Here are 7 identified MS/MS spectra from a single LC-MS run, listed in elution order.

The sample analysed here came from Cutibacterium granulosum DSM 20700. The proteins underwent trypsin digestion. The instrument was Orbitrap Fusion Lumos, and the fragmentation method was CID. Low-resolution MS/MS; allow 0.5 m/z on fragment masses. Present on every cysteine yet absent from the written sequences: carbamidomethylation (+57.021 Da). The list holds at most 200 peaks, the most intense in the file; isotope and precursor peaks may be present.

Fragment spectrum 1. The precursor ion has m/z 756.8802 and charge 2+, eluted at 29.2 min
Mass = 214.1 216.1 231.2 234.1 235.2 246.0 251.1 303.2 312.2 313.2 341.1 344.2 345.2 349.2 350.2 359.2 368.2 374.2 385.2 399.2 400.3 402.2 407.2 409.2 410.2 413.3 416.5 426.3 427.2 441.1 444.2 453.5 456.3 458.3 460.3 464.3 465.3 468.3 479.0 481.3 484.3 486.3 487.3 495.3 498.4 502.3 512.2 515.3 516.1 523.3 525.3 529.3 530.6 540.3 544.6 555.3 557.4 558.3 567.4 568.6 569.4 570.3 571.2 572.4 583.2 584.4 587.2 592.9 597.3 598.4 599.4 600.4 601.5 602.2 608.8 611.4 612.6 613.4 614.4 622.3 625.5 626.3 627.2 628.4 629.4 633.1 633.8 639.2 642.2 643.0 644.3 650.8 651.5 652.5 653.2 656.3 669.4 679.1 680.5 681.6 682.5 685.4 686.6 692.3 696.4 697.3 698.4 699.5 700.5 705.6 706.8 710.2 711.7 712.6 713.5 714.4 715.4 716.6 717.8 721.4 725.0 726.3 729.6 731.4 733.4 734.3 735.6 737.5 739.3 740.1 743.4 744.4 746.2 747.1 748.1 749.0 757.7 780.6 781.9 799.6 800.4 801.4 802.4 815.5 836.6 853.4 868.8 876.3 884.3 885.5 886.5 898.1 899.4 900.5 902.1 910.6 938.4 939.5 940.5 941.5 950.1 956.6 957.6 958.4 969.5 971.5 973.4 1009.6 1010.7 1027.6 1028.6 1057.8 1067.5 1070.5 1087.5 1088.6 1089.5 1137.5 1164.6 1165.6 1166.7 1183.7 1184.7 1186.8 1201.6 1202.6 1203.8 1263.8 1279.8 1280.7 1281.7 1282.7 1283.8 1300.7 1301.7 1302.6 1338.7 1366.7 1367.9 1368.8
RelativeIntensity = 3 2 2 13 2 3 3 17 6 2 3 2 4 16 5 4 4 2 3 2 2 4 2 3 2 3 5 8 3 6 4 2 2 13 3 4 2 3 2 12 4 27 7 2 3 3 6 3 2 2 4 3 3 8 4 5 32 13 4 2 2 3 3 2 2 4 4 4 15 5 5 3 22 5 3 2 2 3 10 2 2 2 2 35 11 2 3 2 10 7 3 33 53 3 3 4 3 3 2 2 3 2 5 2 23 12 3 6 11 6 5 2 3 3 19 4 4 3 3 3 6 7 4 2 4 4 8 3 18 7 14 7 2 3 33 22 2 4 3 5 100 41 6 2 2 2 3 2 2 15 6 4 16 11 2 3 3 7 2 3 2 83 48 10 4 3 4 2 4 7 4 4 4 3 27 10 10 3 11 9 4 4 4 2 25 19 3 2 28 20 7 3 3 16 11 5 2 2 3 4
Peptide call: IVVNMGVGDAAHDSK (confidence 99%)
Calculated monoisotopic mass: 1511.7402 Da; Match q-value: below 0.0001
What each peak is: y2+ +SK = 234.1; y3+ +D = 349.2; y4+ +H = 486.3; y6+ +AA = 628.4; y7+ +D = 743.4; y8+ +G = 800.4; y9+ +V = 899.4; y10+ +G = 956.6; y11+ +M = 1087.5; y12+ +N = 1201.6; y12++ = 601.5; y13+ +V = 1300.7; y13++ = 650.8; y14++ +V = 700.5; b4+ = 426.3; b6+ +MG = 614.4; b7+ +V = 713.5; b9+ +GD = 885.5; b11+ +AA = 1027.6; b12+ +H = 1164.6; b13+ +D = 1279.8; b14+ +S = 1366.7; y4-H2O+ = 468.3; y6-NH3+ = 611.4; b6-NH3+ = 597.3; b7-NH3+ = 696.4; b11-H2O+ = 1009.6; y5-NH3+ or b5-NH3+ = 540.3; y5+ or b5+ = 557.4; p-H2O++ = 748.1; y3+ M+1 = 350.2; b4+ M+1 = 427.2; y4+ M+1 = 487.3; b6-NH3+ M+1 = 598.4; y6+ M+1 = 629.4; b7-NH3+ M+1 = 697.3; b7+ M+1 = 714.4; y7+ M+1 = 744.4; y8+ M+1 = 801.4; b9+ M+1 = 886.5; y9+ M+1 = 900.5; y10+ M+1 = 957.6; b11+ M+1 = 1028.6; y11+ M+1 = 1088.6; b12+ M+1 = 1165.6; y12+ M+1 = 1202.6; b13+ M+1 = 1280.7; y13+ M+1 = 1301.7

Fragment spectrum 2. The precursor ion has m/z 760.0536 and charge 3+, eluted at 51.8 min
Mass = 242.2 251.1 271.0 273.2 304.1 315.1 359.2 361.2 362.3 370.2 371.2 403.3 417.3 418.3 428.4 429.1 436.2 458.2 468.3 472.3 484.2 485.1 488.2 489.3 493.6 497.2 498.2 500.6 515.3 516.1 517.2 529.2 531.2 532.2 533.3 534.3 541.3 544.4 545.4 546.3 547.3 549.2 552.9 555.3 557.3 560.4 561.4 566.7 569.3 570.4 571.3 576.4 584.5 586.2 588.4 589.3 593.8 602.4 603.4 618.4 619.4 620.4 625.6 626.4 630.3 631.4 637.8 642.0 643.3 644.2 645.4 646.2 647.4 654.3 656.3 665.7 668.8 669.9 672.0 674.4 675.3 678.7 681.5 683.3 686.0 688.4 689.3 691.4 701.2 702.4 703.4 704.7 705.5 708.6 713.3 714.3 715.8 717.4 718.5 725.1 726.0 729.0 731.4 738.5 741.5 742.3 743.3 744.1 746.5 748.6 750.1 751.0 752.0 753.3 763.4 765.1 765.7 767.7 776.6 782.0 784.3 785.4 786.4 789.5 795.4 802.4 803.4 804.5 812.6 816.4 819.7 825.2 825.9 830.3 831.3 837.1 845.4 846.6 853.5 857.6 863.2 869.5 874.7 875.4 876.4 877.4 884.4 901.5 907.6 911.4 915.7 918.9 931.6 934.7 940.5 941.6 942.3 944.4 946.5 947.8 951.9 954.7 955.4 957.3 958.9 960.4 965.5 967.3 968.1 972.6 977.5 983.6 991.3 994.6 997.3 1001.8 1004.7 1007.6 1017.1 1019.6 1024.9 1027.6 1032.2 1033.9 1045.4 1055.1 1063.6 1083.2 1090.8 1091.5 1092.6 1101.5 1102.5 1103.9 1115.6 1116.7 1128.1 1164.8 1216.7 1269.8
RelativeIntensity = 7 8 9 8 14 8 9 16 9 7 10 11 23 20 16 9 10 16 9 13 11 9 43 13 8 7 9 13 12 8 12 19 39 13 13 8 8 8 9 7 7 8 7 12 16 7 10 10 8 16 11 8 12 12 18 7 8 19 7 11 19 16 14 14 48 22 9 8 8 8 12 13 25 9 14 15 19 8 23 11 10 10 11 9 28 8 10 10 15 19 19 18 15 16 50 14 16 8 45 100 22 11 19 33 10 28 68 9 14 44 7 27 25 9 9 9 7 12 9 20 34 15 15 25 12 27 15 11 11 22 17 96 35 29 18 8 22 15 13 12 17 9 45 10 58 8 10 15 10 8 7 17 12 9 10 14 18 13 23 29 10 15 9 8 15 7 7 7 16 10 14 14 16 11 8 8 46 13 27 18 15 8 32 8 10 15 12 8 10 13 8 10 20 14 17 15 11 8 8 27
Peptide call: VAAECVSLPVHPSLSQADLER (confidence 90%)
Calculated monoisotopic mass: 2277.1423 Da; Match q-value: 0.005
What each peak is: y2+ +ER = 304.1; y3+ +L = 417.3; y10+ = 1115.6; y13++ +PVH = 725.1; y15++ +SL = 825.2; y16++ +V = 874.7; y17++ +C = 954.7; b3+ +VAA = 242.2; b4+ +E = 371.2; b5+ +C = 531.2; b6+ +V = 630.3; b7+ +S = 717.4; b8+ +L = 830.3; b13++ = 674.4; b18++ or y8+ = 931.6; b6+ M+1 = 631.4; b8+ M+1 = 831.3; y10+ M+1 = 1116.7

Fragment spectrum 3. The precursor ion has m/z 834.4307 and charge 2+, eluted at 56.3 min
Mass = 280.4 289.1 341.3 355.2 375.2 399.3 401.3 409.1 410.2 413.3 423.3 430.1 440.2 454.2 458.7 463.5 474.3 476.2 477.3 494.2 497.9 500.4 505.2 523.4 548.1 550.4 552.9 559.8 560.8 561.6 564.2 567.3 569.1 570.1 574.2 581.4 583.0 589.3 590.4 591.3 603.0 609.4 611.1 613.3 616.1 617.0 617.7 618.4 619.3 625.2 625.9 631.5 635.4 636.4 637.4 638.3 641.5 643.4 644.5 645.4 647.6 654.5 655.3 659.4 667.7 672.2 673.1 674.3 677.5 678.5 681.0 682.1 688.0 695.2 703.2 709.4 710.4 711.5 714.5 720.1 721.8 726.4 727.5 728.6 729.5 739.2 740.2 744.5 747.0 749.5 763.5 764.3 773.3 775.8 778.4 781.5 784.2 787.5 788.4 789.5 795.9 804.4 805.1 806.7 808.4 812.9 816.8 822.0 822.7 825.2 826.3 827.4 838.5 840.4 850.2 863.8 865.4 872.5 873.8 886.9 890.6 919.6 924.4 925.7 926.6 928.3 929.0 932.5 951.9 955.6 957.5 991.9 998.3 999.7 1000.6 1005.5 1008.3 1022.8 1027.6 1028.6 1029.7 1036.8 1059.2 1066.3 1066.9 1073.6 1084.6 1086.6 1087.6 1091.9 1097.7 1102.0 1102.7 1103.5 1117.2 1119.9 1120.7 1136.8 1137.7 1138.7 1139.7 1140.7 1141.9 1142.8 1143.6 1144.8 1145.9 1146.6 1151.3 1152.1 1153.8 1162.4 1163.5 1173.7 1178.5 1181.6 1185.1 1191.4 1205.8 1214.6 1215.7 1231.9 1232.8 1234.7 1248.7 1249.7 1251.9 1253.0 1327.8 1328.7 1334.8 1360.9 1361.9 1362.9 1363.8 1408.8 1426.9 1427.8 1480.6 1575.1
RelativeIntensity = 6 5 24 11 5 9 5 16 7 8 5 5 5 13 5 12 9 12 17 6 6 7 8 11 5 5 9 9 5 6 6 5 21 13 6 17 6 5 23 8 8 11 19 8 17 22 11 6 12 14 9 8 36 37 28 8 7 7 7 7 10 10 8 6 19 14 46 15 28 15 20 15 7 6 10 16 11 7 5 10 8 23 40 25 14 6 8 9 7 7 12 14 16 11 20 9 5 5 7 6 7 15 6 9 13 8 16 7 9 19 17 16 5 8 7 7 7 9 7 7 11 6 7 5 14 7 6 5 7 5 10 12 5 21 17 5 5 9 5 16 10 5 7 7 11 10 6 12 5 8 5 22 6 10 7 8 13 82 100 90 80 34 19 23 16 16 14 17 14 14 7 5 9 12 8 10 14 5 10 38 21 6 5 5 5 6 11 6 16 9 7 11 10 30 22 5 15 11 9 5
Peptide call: IQVLADYSTSLDTNK (confidence 90%)
Calculated monoisotopic mass: 1666.8414 Da; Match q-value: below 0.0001
What each peak is: y4+ = 477.3; y5+ +L = 590.4; y6+ +S = 677.5; y7+ +T = 778.4; y8+ +S = 865.4; y9+ +Y = 1028.6; y11+ +AD = 1214.6; y12+ +L = 1327.8; y13+ +V = 1426.9; b3+ +IQV = 341.3; b4+ +L = 454.2; b8+ = 890.6; y6-H2O+ = 659.4; y13-H2O+ = 1408.8; b8-H2O+ = 872.5; b11-H2O+ = 1173.7; y5+ M+1 = 591.3; y6+ M+1 = 678.5; y9+ M+1 = 1029.7; y11+ M+1 = 1215.7; y12+ M+1 = 1328.7; y13+ M+1 = 1427.8

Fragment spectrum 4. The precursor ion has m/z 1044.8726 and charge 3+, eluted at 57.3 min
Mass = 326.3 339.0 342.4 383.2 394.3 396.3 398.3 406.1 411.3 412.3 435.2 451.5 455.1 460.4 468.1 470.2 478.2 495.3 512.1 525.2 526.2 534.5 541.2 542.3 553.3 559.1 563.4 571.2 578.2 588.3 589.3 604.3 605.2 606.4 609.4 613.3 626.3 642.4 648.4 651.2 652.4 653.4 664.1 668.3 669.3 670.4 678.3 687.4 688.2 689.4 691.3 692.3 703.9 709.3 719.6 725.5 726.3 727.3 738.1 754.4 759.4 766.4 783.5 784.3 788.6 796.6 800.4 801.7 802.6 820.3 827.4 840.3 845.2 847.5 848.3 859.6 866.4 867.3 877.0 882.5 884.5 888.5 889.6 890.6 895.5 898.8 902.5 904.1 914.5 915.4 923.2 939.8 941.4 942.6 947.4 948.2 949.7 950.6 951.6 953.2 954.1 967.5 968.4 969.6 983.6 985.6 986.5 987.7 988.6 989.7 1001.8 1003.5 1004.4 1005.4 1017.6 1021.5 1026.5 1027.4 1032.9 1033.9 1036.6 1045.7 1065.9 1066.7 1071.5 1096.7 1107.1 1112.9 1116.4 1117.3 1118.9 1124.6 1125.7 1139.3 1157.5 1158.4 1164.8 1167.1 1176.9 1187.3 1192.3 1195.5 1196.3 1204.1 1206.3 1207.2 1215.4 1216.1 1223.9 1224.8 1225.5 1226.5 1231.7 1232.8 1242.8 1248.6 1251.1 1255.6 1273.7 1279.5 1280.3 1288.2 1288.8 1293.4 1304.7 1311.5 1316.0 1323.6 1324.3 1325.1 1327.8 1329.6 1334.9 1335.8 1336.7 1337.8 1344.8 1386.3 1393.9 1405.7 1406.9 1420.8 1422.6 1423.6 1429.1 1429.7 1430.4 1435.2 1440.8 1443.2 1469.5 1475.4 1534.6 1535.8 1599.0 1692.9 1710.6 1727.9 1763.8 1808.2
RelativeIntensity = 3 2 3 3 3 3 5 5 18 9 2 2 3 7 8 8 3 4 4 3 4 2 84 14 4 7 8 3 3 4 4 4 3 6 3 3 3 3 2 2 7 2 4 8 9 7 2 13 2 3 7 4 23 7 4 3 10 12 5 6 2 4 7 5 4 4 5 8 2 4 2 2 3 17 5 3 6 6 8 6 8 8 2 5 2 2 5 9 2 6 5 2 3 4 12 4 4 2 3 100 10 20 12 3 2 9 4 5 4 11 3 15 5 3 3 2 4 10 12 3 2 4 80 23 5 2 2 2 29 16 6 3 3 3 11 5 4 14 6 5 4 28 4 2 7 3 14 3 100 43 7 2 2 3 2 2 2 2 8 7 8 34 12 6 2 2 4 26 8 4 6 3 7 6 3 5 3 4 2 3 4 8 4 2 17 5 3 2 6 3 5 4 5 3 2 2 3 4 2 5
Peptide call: EM(+15.99)PNAQGGTTPGGIISAEAPIHVSNVQLVTK (confidence 99%)
Calculated monoisotopic mass: 3131.5921 Da; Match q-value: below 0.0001
What each peak is: y4+ = 460.4; y5+ +Q = 588.3; y8+ +SNV = 888.5; y9+ +V = 987.7; y10+ +H = 1124.6; y12+ +PI = 1334.9; y12++ = 668.3; y16+ = 1692.9; y21++ = 1065.9; y22++ +T = 1116.4; y24++ +GT = 1195.5; y26++ +QG = 1288.2; y27++ +A = 1323.6; y29++ +PN = 1429.1; y29+++ = 953.2; b9+ = 902.5; b10+ +T = 1003.5; b12+ +PG = 1157.5; b15+ +GII = 1440.8; b18+ +SAE = 1727.9; b5-H2O+ = 541.2; b7-H2O+ = 726.3; b7-NH3+ = 727.3; b9-H2O+ = 884.5; b10-H2O+ = 985.6; b6-H2O+ or y6-H2O+ = 669.3; b6+ or y6+ = 687.4; y25++ or b25++ = 1223.9; y8+ M+1 = 889.6; b10+ M+1 = 1004.4; b12+ M+1 = 1158.4; y12+ M+1 = 1335.8

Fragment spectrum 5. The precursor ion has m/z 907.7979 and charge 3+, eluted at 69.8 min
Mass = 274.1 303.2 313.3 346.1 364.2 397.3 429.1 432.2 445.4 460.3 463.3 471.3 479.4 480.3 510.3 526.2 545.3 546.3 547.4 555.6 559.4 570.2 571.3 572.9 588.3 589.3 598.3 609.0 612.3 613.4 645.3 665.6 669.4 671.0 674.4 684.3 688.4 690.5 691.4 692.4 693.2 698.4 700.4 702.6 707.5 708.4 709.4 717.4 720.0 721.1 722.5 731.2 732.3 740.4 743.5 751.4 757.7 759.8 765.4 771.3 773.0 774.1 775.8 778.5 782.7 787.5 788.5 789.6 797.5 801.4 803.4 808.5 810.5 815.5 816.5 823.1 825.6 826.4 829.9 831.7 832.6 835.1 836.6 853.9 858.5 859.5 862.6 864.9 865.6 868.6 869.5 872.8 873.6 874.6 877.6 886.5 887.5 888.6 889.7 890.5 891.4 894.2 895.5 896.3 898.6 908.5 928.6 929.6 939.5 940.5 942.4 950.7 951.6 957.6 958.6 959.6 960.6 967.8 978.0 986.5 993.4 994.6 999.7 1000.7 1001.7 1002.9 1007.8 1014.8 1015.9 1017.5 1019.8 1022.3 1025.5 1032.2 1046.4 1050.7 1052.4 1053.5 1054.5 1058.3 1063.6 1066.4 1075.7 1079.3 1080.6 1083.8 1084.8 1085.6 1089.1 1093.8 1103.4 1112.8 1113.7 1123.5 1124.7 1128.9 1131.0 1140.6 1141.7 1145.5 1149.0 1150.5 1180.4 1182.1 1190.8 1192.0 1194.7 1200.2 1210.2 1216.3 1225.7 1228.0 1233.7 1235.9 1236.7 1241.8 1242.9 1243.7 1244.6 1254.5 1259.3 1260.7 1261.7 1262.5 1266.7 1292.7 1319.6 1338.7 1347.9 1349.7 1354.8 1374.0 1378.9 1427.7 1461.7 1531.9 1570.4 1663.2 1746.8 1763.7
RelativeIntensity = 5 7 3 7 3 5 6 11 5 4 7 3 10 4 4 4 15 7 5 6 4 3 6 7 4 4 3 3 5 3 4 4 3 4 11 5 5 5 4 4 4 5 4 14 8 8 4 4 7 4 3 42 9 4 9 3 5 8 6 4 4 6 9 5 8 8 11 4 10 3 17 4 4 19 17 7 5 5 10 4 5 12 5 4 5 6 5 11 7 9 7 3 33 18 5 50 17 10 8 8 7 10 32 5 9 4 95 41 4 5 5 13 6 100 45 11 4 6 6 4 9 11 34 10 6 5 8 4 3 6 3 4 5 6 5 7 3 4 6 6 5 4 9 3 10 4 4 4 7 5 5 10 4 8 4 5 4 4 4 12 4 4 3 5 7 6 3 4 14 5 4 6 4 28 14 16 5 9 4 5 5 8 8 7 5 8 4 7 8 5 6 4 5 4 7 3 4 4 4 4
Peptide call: IHLESQGEVGPGGGPAGDLYVELTVAR (confidence 99%)
Calculated monoisotopic mass: 2720.3770 Da; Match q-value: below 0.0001
What each peak is: y5+ = 559.4; y6+ +E = 688.4; y7+ +V = 787.5; y8+ +Y = 950.7; y9+ +L = 1063.6; y13++ = 702.6; y14++ +G = 731.2; y18++ = 864.9; b3+ +IHL = 364.2; b7+ = 765.4; b8+ +E = 894.2; b9+ +V = 993.4; b13+ = 1261.7; b18++ = 829.9; b19++ +L = 886.5; b13-H2O+ = 1243.7; b6+ or b15++ = 708.4; y11+ or y25++ = 1235.9; y8+ M+1 = 951.6; b13-H2O+ M+1 = 1244.6; b13+ M+1 = 1262.5

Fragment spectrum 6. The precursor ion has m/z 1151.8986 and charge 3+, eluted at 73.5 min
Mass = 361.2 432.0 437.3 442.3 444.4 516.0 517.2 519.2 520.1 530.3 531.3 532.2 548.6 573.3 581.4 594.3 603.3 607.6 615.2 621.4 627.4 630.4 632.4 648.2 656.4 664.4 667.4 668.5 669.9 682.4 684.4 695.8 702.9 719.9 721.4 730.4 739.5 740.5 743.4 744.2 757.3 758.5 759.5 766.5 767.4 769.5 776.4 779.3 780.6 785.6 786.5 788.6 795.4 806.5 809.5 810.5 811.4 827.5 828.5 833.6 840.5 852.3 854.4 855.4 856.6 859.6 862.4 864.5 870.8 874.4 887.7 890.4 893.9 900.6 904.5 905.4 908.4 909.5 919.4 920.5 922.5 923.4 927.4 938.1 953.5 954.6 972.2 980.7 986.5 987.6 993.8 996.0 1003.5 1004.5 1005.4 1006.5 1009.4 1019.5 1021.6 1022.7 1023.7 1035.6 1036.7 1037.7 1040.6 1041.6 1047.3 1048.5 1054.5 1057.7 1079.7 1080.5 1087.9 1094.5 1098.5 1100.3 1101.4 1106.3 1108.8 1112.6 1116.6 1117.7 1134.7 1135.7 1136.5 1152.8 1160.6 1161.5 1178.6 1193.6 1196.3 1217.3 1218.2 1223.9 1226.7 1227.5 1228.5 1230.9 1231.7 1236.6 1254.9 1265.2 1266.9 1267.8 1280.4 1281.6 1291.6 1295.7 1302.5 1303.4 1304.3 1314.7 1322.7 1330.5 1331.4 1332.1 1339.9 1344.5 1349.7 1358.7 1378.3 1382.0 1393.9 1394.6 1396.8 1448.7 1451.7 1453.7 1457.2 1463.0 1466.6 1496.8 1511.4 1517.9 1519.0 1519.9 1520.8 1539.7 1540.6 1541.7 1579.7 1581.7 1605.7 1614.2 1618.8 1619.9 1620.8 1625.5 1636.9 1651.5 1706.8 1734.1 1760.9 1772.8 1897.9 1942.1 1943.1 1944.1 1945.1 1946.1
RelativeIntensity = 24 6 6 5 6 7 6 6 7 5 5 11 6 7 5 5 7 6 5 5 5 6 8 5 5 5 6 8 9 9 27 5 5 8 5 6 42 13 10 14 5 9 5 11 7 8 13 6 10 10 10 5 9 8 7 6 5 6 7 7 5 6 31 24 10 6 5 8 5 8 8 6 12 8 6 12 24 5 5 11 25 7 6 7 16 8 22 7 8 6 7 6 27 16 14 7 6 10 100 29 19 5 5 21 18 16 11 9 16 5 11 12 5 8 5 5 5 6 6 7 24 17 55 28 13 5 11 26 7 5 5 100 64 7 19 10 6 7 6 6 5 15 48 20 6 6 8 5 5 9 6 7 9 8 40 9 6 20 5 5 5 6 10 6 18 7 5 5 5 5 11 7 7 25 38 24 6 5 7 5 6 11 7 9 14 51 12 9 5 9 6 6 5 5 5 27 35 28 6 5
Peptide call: LIFSSDMGAVLPDNPTEQAQLWSVDAHGADLR (confidence 90%)
Calculated monoisotopic mass: 3452.6671 Da; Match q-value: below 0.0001
What each peak is: y6+ = 668.5; y7+ +A = 739.5; y8+ +D = 854.4; y9+ +V = 953.5; y10+ +S = 1040.6; y11+ +W = 1226.7; y19++ = 1054.5; y21++ +PD = 1160.6; y22++ +L = 1217.3; y23++ +V = 1266.9; y30++ = 1614.2; b9+ = 922.5; b10+ +V = 1021.6; b11+ +L = 1134.7; b26++ = 1393.9; y12-NH3+ = 1322.7; b7-H2O+ = 776.4; b9-H2O+ = 904.5; b11-H2O+ = 1116.6; a7+ = 766.5; y7+ M+1 = 740.5; b9+ M+1 = 923.4; y9+ M+1 = 954.6; b10+ M+1 = 1022.7; b11-H2O+ M+1 = 1117.7; b11+ M+1 = 1135.7

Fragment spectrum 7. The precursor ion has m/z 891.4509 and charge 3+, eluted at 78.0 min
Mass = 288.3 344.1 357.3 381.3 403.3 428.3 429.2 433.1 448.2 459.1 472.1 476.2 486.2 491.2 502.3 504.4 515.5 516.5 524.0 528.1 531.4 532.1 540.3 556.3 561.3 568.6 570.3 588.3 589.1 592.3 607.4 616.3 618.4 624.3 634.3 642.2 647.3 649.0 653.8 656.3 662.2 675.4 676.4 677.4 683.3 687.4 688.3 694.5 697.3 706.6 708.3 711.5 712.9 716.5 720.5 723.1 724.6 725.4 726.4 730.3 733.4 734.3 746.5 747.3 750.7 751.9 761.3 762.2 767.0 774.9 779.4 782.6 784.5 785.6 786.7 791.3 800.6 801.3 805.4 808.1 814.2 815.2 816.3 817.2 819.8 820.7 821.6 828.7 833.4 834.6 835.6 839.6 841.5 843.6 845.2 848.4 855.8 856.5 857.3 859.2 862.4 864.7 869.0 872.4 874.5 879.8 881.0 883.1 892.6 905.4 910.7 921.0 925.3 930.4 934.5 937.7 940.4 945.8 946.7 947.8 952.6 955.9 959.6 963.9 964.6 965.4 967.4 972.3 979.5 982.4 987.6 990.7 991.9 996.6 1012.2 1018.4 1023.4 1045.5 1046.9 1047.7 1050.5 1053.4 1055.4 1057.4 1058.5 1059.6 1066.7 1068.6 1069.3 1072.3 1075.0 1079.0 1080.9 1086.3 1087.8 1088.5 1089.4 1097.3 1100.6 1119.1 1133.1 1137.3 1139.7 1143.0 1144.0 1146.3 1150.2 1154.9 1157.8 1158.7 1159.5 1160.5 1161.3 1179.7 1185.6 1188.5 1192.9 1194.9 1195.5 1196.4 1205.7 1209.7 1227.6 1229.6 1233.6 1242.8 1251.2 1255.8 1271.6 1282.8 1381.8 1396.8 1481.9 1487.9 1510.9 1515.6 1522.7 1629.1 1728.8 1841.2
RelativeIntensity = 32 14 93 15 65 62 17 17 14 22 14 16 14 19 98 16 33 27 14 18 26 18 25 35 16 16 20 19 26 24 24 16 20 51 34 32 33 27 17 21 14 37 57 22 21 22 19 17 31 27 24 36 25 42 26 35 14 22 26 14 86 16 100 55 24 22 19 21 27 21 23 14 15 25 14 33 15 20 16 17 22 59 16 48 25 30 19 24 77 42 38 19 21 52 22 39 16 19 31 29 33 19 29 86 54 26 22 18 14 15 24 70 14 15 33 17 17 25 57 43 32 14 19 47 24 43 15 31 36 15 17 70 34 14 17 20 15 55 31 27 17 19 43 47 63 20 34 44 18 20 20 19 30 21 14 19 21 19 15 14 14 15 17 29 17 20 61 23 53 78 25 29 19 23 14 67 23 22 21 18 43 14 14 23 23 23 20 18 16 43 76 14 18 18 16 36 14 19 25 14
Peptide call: AATIEGLEGDEATGAQIVLSACSAPLK (confidence 90%)
Calculated monoisotopic mass: 2671.3375 Da; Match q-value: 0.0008
What each peak is: y4+ = 428.3; y5+ +S = 515.5; y6+ +C = 675.4; y7+ +A = 746.5; y8+ +S = 833.4; y9+ +L = 946.7; y10+ +V = 1045.5; b5+ = 486.2; b19++ = 921.0; b20++ +S = 963.9; b11-H2O+ = 1068.6; b21-H2O++ = 990.7; y3+ or b4+ = 357.3; y4+ M+1 = 429.2; y7+ M+1 = 747.3; y8+ M+1 = 834.6; y9+ M+1 = 947.8